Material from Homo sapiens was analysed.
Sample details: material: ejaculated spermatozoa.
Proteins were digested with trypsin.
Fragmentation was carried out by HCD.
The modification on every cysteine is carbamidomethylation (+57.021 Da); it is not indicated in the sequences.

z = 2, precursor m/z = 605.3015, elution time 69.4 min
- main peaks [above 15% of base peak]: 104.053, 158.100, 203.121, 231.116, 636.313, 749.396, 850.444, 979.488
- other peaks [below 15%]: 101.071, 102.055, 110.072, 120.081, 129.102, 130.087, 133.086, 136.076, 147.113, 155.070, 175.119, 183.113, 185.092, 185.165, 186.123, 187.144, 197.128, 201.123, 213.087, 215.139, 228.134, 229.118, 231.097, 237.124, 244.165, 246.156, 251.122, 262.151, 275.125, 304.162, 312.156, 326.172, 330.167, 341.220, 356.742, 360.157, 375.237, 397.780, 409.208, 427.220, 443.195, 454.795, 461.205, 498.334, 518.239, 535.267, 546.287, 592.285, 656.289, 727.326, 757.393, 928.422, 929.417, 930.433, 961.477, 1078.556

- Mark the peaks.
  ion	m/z
y1	175.119
y2	262.151
y3	375.237
y4	535.267
y5	636.313
y6	749.396
y7	850.444
y8	979.488
y9	1078.556
b2	231.116
b3	360.157
b4	461.205
y4-NH3	518.239
y8-H2O	961.477
b4-H2O	443.195
a2	203.121
int. LS-H2O	183.113
int. TI-CO	187.144
int. TI-H2O	197.128
int. LS	201.123
int. ET-H2O	213.087
int. TI	215.139
int. VE	229.118
int. ET	231.097
int. VET-H2O	312.156
int. VET	330.167
immonium E	102.055
immonium M	104.053

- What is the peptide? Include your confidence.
  MVETITCLSR
Chance of being right: 0.99

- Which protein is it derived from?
  Cilia- and flagella-associated protein 61 (CFAP61, Q8NHU2), residues 1096 to 1105.

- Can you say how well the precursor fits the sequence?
  A theoretical m/z of 605.3019 puts the error at -0.7 ppm.